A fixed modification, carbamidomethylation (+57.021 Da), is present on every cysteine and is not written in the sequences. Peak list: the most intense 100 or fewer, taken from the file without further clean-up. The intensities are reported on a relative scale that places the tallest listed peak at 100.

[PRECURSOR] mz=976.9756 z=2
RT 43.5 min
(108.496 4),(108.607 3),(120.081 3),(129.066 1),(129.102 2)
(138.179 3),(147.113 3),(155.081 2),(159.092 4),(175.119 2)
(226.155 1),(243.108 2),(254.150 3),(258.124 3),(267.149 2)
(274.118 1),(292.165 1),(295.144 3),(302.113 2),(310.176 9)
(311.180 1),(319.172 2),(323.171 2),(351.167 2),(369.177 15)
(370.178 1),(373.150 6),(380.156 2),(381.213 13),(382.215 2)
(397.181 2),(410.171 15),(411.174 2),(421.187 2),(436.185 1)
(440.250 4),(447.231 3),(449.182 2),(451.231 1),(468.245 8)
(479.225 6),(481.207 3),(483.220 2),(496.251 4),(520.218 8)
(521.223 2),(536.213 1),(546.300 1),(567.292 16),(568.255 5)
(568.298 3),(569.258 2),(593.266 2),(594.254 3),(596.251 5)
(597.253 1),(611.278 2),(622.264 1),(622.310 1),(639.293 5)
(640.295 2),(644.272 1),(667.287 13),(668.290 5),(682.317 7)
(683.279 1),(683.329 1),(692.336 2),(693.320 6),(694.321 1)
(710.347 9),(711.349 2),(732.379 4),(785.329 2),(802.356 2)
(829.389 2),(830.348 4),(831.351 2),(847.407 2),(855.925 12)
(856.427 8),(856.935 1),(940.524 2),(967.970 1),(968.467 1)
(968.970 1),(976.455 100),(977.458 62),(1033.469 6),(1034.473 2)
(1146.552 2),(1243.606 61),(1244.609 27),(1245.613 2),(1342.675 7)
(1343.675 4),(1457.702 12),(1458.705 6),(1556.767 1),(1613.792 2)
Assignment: GANPGVDVPIGEDWVQGSR
Confidence in the match: very high
Chemical formula: C84H129N25O29
Precursor mass error: -1.1 ppm
Matched intensity: 42%
Cleavages seen: 15 of 18
Protein: Valine--tRNA ligase (valS, A0A126Y7S9)
Location: 560-578
Neutral mass: 1951.937 Da
Assignments: {"175.119": "y_1", "319.172": "y_3", "447.231": "y_4", "546.300": "y_5", "732.379": "y_6", "847.407": "y_7", "1033.469": "y_9", "1146.552": "y_10", "1243.606": "y_11", "622.310": "y_11^2+", "1342.675": "y_12", "1457.702": "y_13", "1556.767": "y_14", "1613.792": "y_15", "855.925": "y_16^2+", "129.066": "b_2", "243.108": "b_3", "397.181": "b_5", "496.251": "b_6", "611.278": "b_7", "710.347": "b_8", "829.389": "y_7-18", "380.156": "b_5-17", "479.225": "b_6-17", "593.266": "b_7-18", "594.254": "b_7-17", "692.336": "b_8-18", "693.320": "b_8-17", "967.970": "p-18^2+", "155.081": "int(PG)", "254.150": "int(PGV)", "274.118": "int(DW-28)", "302.113": "int(DW)", "369.177": "int(PGVD)", "468.245": "int(PGVDV)", "159.092": "immonium W", "370.178": "int(PGVD) iso1", "694.321": "b_8-17 iso1", "711.349": "b_8 iso1", "856.427": "y_16^2+ iso1", "856.935": "y_16^2+ iso2", "968.467": "p-18^2+ iso1", "968.970": "p-18^2+ iso2", "1034.473": "y_9 iso1", "1244.609": "y_11 iso1", "1245.613": "y_11 iso2", "1343.675": "y_12 iso1", "1458.705": "y_13 iso1"}

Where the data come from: The digestion used trypsin. The spectra come from Orbitrap Exploris 480, and fragmentation was by HCD.